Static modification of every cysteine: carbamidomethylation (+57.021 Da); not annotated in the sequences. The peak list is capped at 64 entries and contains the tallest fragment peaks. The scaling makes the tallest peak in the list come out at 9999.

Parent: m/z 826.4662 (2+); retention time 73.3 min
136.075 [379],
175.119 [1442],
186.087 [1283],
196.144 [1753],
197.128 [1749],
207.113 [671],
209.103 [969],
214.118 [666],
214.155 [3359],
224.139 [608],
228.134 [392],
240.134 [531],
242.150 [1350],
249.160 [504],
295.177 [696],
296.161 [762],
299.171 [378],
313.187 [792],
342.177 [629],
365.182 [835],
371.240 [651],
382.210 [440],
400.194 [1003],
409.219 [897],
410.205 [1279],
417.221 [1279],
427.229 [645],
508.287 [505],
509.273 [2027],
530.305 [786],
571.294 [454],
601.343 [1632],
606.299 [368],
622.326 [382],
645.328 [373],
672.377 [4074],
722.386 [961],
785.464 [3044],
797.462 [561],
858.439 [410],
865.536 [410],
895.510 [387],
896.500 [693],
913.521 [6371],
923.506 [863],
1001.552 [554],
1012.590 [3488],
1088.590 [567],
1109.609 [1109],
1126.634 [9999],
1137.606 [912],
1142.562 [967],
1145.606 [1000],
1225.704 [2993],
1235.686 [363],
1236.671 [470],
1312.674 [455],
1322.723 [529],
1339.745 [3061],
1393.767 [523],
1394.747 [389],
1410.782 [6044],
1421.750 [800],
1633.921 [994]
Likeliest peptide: QIANVNVQIAAINQR (99%)
Mass error: +0.8 ppm
Matched intensity: 77%
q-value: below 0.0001
Protein match: Coiled-coil domain-containing protein 40 (g.30339, A0A1B6F188)
Protein positions: 493-507
Stretches of unproven order: Q1-I2, N13-Q14
Identified fragments: y1 at 175.119, y3 at 417.221, y4 at 530.305, y5 at 601.343, y6 at 672.377, y7 at 785.464, y8 at 913.521, y9 at 1012.590, y10 at 1126.634, y11 at 1225.704, y12 at 1339.745, y13 at 1410.782, b2 at 242.150, b3 at 313.187, b4 at 427.229, y3-17 at 400.194, y8-17 at 896.500, y10-17 at 1109.609, y12-17 at 1322.723, y13-17 at 1393.767, b2-18 at 224.139, b3-18 at 295.177, b3-17 at 296.161, b4-18 at 409.219, b4-17 at 410.205, b5-18 at 508.287, b5-17 at 509.273, b6-18 at 622.326, b7-17 at 722.386, a2 at 214.155, AN internal at 186.087, NV internal at 214.118, VQ internal at 228.134, IAN internal at 299.171, NVQ internal at 342.177
Likely co-fragmented peptide: SFGGGTGSGFTSHLLAR (2+), giving y7 at 797.462, y9 at 1001.552, y10 at 1088.590, y11 at 1145.606

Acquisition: Spermatostyles microdissected from seminal vesicles, sperm removed, solubilised in Laemmli buffer, separated by SDS-PAGE into 4 slices, in-gel trypsin digestion; nanoLC C18 90 min gradient on Orbitrap Fusion Lumos, data-dependent top-20 CID MS/MS. Enzyme used for proteolysis: trypsin. The experiment used Orbitrap Fusion Lumos as its mass spectrometer.